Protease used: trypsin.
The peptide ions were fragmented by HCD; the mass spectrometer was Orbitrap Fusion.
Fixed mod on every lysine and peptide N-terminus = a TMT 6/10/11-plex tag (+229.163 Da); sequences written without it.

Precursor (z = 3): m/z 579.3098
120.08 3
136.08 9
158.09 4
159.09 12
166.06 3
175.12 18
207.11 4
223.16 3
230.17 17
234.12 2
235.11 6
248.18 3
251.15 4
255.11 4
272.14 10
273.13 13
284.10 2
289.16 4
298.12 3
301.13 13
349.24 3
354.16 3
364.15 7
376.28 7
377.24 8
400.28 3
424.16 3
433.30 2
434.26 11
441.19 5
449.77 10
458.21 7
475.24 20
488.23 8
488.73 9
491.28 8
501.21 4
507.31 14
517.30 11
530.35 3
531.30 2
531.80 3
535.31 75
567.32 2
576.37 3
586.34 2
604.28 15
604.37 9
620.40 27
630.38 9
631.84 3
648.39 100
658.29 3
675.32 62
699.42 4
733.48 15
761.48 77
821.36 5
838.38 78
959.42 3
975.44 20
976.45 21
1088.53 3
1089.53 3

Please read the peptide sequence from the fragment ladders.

Precursor m/z 579.3098 at 3+ works out to 1734.908 Da neutral mass.

y series from the C-terminal end, starting value H2O + H+ (19.018):
y1 175.12: +156.10 = R
y2 289.16: +114.04 = N
y3 475.24: +186.08 = W
y4 604.28: +129.04 = E
y5 675.32: +71.04 = A
y6 838.38: +163.06 = Y
y7 975.44: +137.06 = H
y8 1088.53: +113.09 = L/I
Difference between MH+ and the last y ion: 647.38 = residues not identified by this step

b series (read from the N-terminus; start 1.007, a proton):
b1 377.24: +376.23 = F with the terminal +229.16
b2 434.26: +57.02 = G
b3 535.31: +101.05 = T
b4 648.39: +113.08 = L/I
b5 761.48: +113.09 = L/I

matched_peptide = FGTLLHYAEWNR; calculated_mass = 1734.904 Da. Caveat: nothing in these steps tells L from I.

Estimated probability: 99%
Ions assigned: 175.12: y1+, 289.16: y2+, 475.24: y3+, 604.28: y4+, 675.32: y5+, 838.38: y6+, 975.44: y7+, 488.23: y7++, 1088.53: y8+, 377.24: b1+, 434.26: b2+, 535.31: b3+, 648.39: b4+, 761.48: b5+, 449.77: b6++, 531.30: b7++, 158.09: y1-NH3+, 272.14: y2-NH3+, 458.21: y3-NH3+, 658.29: y5-NH3+, 821.36: y6-NH3+, 517.30: b3-H2O+, 630.38: b4-H2O+, 349.24: a1+, 507.31: a3+, 620.40: a4+, 733.48: a5+, 207.11: internal YA-CO, 223.16: internal LH-CO, 235.11: internal YA, 251.15: internal LH, 273.13: internal HY-CO, 301.13: internal HY, 364.15: internal YAE, 501.21: internal HYAE, 120.08: imm. F, 136.08: imm. Y, 159.09: imm. W, 230.17: tag ion, 488.73: y7++ isotope, 976.45: y7+ isotope, 1089.53: y8+ isotope